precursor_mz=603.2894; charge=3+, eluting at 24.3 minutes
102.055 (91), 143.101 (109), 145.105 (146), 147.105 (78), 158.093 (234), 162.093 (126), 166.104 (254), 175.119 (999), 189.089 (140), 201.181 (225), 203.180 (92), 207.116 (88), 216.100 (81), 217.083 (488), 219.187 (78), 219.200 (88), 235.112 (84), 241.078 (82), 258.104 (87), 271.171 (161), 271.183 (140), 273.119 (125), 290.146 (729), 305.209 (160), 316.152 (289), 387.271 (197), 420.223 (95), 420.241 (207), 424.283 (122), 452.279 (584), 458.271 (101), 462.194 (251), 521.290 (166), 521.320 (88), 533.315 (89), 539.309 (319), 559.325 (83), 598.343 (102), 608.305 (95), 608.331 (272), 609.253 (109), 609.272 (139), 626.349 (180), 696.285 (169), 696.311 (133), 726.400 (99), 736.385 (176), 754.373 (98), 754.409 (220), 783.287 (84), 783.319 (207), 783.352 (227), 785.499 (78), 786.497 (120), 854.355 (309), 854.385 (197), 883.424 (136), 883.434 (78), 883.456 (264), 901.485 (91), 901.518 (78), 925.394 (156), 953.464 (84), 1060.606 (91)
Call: (+304.21)-FSSQEAASSFGDDR (confidence 0.90)
PTMs: an iTRAQ 8-plex tag on the N-terminus
Chemical formula: C69[13C]7H114N21[15N]O29
Mass error: +7.5 ppm
Intensity explained: 50%
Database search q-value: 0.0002
Marked peaks: {"102.055": "imm(E)", "158.093": "y1-NH3", "175.119": "y1", "216.100": "internal-SQ", "273.119": "y2-NH3", "290.146": "y2", "424.283": "a1", "452.279": "b1", "462.194": "y4", "539.309": "b2", "598.343": "a3", "608.331": "b3-H2O", "609.272": "y5", "626.349": "b3", "696.285": "y6", "736.385": "b4-H2O", "754.409": "b4", "783.319": "y7", "854.355": "y8", "883.456": "b5", "925.394": "y9"}

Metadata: This sample is of Felis catus origin. Sample details: time: 7 days post-infection. The protease used was trypsin. Acquired on TripleTOF 5600.